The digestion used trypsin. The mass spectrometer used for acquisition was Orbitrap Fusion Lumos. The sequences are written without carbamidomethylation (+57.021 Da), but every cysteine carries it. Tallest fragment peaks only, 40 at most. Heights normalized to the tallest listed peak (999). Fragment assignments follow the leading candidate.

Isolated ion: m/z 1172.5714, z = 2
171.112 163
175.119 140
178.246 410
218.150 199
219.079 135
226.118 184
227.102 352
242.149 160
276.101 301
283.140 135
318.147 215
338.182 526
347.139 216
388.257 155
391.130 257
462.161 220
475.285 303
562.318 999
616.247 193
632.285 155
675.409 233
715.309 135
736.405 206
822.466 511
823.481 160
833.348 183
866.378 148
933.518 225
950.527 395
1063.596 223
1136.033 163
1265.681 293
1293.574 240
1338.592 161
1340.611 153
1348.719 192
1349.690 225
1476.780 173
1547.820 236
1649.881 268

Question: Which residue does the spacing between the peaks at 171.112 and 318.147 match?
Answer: The gap equals 147.035 and corresponds to methionine (M) with oxidation, which has a residue mass of 147.035.

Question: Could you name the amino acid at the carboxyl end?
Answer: That is lysine (K).

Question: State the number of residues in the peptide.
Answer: A total of 22 residues.

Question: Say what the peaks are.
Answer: [(218.150, "y2"), (388.257, "y4"), (475.285, "y5"), (562.318, "y6"), (675.409, "y7"), (822.466, "y8"), (950.527, "y9"), (1063.596, "y10"), (1265.681, "y12"), (171.112, "b2"), (318.147, "b3"), (933.518, "y9-NH3"), (1348.719, "y13-CH4SO"), (1476.780, "y14-CH4SO"), (1547.820, "y15-CH4SO"), (715.309, "b7-H2O"), (219.079, "AM(ox) internal"), (242.149, "LQ internal"), (276.101, "M(ox)Q internal"), (347.139, "AM(ox)Q internal"), (391.130, "M(ox)QD internal"), (462.161, "AM(ox)QD internal")]

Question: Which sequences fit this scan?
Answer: VAM(ox)QDATAQM(ox)AMLQFISSGLAK
ID confidence: 95%